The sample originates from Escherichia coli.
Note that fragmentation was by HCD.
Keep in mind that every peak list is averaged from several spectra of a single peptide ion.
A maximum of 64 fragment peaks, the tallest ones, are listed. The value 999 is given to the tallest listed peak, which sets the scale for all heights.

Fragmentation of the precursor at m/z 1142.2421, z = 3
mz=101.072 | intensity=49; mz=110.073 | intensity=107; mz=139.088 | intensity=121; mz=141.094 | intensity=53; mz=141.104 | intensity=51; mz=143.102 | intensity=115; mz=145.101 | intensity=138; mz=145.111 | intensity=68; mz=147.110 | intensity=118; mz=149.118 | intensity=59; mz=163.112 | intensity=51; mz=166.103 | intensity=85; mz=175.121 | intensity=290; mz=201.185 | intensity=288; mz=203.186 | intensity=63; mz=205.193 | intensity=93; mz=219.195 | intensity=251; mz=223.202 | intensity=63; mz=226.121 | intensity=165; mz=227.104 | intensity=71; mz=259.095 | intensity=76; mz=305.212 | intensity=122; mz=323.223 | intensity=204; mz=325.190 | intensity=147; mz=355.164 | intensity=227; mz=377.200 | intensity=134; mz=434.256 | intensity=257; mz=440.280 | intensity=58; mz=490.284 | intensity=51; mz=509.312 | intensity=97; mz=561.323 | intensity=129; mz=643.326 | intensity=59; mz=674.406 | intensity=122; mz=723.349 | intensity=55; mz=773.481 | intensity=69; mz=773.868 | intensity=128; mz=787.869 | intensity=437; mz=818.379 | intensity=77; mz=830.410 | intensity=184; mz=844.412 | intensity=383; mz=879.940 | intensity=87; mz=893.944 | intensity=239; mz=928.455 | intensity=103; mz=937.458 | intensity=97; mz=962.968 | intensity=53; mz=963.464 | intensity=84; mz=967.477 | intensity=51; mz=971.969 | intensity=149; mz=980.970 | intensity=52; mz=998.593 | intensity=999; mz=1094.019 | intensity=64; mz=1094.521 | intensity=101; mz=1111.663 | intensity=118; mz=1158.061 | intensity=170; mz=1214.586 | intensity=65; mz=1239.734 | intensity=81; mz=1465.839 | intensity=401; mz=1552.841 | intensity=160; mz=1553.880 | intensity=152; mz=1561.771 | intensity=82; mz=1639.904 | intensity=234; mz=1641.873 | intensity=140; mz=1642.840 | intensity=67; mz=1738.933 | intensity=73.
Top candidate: (+304.21)-FREC(+57.02)SHYC(+57.02)ELVSSPEQIPQVLAIAMR (secure)
Modified residues: an iTRAQ 8-plex tag on the N-terminus, carbamidomethylation on C4 and carbamidomethylation on C8
Molecular formula: C142[13C]7H238N41[15N]O44S3
Calculated mass: 3423.7044 Da
Intensity explained: 40%
From protein: Pyruvate dehydrogenase [ubiquinone] (poxB, P07003)
Position in protein: 121-146
Residues whose order the peaks leave open: F1-L10, P14-E15, P18-Q19, A24-M25
Peaks accounted for:
immonium Q 101.072
immonium H 110.073
y1 175.121
tag ion 305.212
PQV internal 325.190
PEQ internal 355.164
y3 377.200
y4 490.284
PQVLA internal 509.312
y5 561.323
y6 674.406
y7 773.481
b5-17 967.477
y9 998.593
y10 1111.663
y11 1239.734
y13 1465.839
y14 1552.841
y15 1639.904
y16 1738.933